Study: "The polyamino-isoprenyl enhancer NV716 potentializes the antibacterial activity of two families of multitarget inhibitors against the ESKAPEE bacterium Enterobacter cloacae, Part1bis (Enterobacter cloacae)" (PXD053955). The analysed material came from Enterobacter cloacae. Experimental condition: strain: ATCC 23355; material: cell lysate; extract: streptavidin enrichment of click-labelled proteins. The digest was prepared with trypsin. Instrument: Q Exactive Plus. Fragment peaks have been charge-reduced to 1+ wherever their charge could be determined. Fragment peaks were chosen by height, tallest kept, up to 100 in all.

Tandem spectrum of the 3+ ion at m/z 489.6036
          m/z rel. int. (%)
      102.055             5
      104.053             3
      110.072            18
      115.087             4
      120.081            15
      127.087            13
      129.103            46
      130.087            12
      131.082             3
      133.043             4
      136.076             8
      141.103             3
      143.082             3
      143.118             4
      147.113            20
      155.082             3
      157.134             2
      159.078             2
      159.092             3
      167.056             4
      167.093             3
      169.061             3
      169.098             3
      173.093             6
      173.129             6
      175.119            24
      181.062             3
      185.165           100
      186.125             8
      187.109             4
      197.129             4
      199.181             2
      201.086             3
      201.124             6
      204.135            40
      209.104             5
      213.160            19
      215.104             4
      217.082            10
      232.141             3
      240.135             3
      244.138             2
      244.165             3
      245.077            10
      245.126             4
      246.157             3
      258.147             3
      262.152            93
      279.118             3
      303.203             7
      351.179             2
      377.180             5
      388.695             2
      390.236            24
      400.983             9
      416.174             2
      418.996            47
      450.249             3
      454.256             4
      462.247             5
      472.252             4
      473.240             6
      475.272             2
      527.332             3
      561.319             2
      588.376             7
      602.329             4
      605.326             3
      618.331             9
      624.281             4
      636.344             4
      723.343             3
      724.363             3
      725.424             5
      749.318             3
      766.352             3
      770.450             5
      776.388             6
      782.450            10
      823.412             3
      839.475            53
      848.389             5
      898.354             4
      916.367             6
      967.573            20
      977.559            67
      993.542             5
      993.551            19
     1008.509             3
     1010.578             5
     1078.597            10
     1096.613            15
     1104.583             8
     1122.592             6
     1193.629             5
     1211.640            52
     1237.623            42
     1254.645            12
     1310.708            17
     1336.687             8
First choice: LVDEK(carb)GGHVVSVGK 85%
Precursor error: +0.1 ppm
Bonds covered: 9 of 13
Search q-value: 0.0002
Protein's organism: Enterobacter cloacae
Measured neutral mass: 1465.789 Da
Order not shown by the fragments: L1-V2, D3-E4, G7-H8
Identified fragments: E immonium at 102.055, H immonium at 110.072, y_1-H2O at 129.103, y_1-NH3 at 130.087, y_1 at 147.113, a_2 at 185.165, y_2-H2O at 186.125, y_2-NH3 at 187.109, y_2 at 204.135, b_2 at 213.160, y_3 at 303.203, internal GGHV at 351.179, y_4 at 390.236, y_6 at 588.376, b_7-H2O at 724.363, y_8 at 782.450, y_9 at 839.475, y_10-NH3 at 993.551, y_10 at 1010.578, y_11-NH3 at 1122.592, y_12-NH3 at 1237.623, y_12 at 1254.645, y_13-NH3 at 1336.687